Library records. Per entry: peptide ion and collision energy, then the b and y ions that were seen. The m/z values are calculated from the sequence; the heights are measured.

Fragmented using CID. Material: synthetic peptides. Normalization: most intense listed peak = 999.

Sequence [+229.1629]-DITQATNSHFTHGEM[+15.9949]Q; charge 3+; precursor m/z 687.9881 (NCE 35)
294.11|83 [y2]
309.12|14 [y5 2+]
345.20|194 [b1]
359.64|14 [y6 2+]
433.18|28 [y7 2+]
458.28|42 [b2]
480.18|69 [y4]
501.71|42 [y8 2+]
545.22|55 [y9 2+]
559.33|83 [b3]
599.31|153 [b9 2+]
602.25|153 [y10 2+]
617.23|250 [y5]
652.77|444 [y11 2+]
672.84|999 [b10 2+]
718.28|97 [y6]
723.36|236 [b11 2+]
752.32|83 [y13 2+]
758.42|153 [b5]
791.89|277 [b12 2+]
802.84|236 [y14 2+]
820.40|139 [b13 2+]
859.47|347 [b6]
865.35|500 [y7]
884.93|555 [b14 2+]
958.44|402 [b15 2+]
973.52|42 [b7]
1002.41|55 [y8]
1060.55|69 [b8]
1089.44|42 [y9]
1203.48|42 [y10]
1344.67|14 [b10]

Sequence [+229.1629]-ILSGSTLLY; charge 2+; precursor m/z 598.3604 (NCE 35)
182.08|53 [y1]
295.17|316 [y2]
343.25|53 [b1]
456.34|105 [b2]
788.47|105 [b6]
901.56|999 [b7]
1014.64|158 [b8]

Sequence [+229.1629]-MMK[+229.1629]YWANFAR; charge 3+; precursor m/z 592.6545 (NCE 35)
175.12|50 [y1]
246.16|10 [y2]
361.21|20 [b1]
393.22|40 [y3]
425.26|390 [b3 2+]
464.23|20 [y7 2+]
492.25|30 [b2]
507.27|480 [y4]
578.30|320 [y5]
599.83|200 [b5 2+]
635.35|210 [b6 2+]
642.86|30 [y8 2+]
692.37|999 [b7 2+]
764.38|230 [y6]
765.90|559 [b8 2+]
801.42|440 [b9 2+]
849.51|20 [b3]
927.45|200 [y7]
1012.57|30 [b4]

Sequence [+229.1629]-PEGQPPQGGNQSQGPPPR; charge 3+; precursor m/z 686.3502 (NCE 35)
272.17|50 [y2]
326.18|10 [y6 2+]
327.22|10 [b1]
369.22|60 [y3]
433.73|20 [y8 2+]
456.27|30 [b2]
466.28|290 [y4]
490.75|50 [y9 2+]
513.29|80 [b3]
519.26|70 [y10 2+]
523.30|400 [y5]
547.77|110 [y11 2+]
611.80|60 [y12 2+]
641.35|999 [b4]
651.36|340 [y6]
660.33|609 [y13 2+]
708.85|559 [y14 2+]
738.39|200 [y7]
772.88|50 [y15 2+]
801.39|50 [y16 2+]
835.45|20 [b6]
865.91|20 [y17 2+]
866.45|80 [y8]
963.51|90 [b7]
980.49|160 [y9]
1020.53|40 [b8]
1037.51|40 [y10]
1077.55|40 [b9]
1094.53|60 [y11]
1191.60|30 [b10]
1319.65|20 [y13]

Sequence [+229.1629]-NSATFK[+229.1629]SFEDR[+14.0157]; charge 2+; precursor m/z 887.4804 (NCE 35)
304.16|250 [y2]
344.21|140 [b1]
431.25|150 [b2]
433.20|30 [y3]
502.28|160 [b3]
512.78|20 [y6 2+]
554.33|50 [b6 2+]
580.27|60 [y4]
586.32|30 [y7 2+]
597.85|80 [b7 2+]
603.33|130 [b4]
636.84|30 [y8 2+]
667.30|170 [y5]
671.38|130 [b8 2+]
672.36|90 [y9 2+]
715.88|190 [y10 2+]
735.90|100 [b9 2+]
750.40|90 [b5]
793.42|989 [b10 2+]
1024.56|130 [y6]
1107.66|210 [b6]
1171.63|120 [y7]
1194.69|60 [b7]
1272.68|130 [y8]
1341.76|50 [b8]
1343.72|110 [y9]
1430.75|180 [y10]
1470.80|390 [b9]
1585.83|999 [b10]

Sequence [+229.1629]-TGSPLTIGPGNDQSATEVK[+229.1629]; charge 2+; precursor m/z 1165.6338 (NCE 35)
331.22|10 [b1]
376.28|110 [y1]
388.24|30 [b2]
475.34|310 [y2]
604.39|70 [y3]
685.41|240 [b5]
687.86|20 [y11 2+]
705.43|120 [y4]
716.37|30 [y12 2+]
776.47|70 [y5]
786.46|480 [b6]
823.43|10 [y14 2+]
863.50|130 [y6]
899.54|519 [b7]
928.50|70 [y16 2+]
956.56|340 [b8]
972.02|10 [y17 2+]
991.56|380 [y7]
1000.53|10 [y18 2+]
1106.59|100 [y8]
1110.64|20 [b10]
1220.63|40 [y9]
1224.68|60 [b11]
1277.65|80 [y10]
1339.71|320 [b12]
1374.71|330 [y11]
1431.73|999 [y12]
1467.76|40 [b13]
1544.81|180 [y13]
1554.80|30 [b14]
1625.83|40 [b15]
1645.86|150 [y14]
1726.88|40 [b16]
1855.92|150 [b17]
1943.03|20 [y17]
1954.99|80 [b18]
2000.05|20 [y18]

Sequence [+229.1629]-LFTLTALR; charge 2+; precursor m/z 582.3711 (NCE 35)
175.12|180 [y1]
230.65|509 [y4 2+]
288.20|30 [y2]
343.25|460 [b1]
359.24|50 [y3]
460.29|100 [y4]
490.32|280 [b2]
591.37|220 [b3]
674.42|320 [y6]
704.45|280 [b4]
805.50|360 [b5]
821.49|999 [y7]
876.54|649 [b6]
989.62|420 [b7]

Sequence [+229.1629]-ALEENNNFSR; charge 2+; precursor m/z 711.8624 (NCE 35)
262.15|40 [y2]
301.21|529 [b1]
376.18|40 [y6 2+]
409.22|120 [y3]
414.29|559 [b2]
505.22|10 [y8 2+]
523.26|140 [y4]
543.33|939 [b3]
561.76|30 [y9 2+]
637.31|150 [y5]
672.38|999 [b4]
751.35|799 [y6]
786.42|380 [b5]
880.39|819 [y7]
900.46|340 [b6]
1009.43|509 [y8]
1014.51|460 [b7]
1122.52|639 [y9]
1161.57|200 [b8]
1248.61|350 [b9]